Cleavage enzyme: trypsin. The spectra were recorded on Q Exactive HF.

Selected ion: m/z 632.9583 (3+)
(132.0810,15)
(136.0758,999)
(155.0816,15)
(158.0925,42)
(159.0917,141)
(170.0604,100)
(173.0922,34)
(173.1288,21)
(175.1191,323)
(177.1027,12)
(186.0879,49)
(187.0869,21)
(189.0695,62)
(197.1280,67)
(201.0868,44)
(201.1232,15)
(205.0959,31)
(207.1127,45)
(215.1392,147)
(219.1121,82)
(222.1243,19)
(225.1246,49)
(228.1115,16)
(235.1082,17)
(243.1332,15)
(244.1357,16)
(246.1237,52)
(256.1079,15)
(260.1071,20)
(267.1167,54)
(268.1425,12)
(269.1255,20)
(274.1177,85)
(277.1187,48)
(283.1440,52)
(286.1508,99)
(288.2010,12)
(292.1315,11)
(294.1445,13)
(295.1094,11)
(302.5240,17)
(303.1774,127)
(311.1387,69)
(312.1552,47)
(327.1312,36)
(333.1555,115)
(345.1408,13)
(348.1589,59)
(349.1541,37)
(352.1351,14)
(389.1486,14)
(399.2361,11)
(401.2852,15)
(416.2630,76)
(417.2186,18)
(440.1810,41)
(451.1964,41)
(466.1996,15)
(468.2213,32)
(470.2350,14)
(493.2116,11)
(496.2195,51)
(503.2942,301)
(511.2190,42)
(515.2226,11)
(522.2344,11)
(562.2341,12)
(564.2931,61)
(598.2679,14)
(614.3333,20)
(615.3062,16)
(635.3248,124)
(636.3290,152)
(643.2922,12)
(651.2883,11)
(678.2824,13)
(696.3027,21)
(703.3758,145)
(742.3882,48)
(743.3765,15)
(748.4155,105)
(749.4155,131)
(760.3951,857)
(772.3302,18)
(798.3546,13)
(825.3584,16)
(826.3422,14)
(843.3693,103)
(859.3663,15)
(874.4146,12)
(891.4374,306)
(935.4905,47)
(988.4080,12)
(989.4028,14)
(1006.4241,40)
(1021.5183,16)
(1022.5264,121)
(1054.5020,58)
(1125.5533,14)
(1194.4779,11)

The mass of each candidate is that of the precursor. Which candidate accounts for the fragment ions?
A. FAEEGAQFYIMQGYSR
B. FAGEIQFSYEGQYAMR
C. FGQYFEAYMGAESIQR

Candidate C. In terms of matched b and y ions, the counts are 3 for A, 2 for B and 15 for C.

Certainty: 0.99
Explained peaks: 175.1191 y1+ | 303.1774 y2+ | 416.2630 y3+ | 503.2942 y4+ | 703.3758 y6+ | 760.3951 y7+ | 891.4374 y8+ | 1054.5020 y9+ | 205.0959 b2+ | 333.1555 b3+ | 496.2195 b4+ | 643.2922 b5+ | 772.3302 b6+ | 843.3693 b7+ | 1006.4241 b8+ | 158.0925 y1-NH3+ | 286.1508 y2-NH3+ | 399.2361 y3-NH3+ | 614.3333 y5-H2O+ | 615.3062 y5-NH3+ | 742.3882 y7-H2O+ | 743.3765 y7-NH3+ | 874.4146 y8-NH3+ | 187.0869 b2-H2O+ | 825.3584 b7-H2O+ | 826.3422 b7-NH3+ | 989.4028 b8-NH3+ | 177.1027 a2+ | 468.2213 a4+ | 173.0922 int. EA-CO | 173.1288 int. SI-CO | 186.0879 int. GQ | 189.0695 int. MG | 201.0868 int. EA | 201.1232 int. SI | 207.1127 int. AY-CO | 235.1082 int. AY | 260.1071 int. MGA | 267.1167 int. YM-CO | 277.1187 int. FE | 283.1440 int. YF-CO | 292.1315 int. QY | 295.1094 int. YM | 311.1387 int. YF | 345.1408 int. GAES | 352.1351 int. YMG | 389.1486 int. MGAE | 440.1810 int. YFE | 511.2190 int. YFEA | 136.0758 imm. Y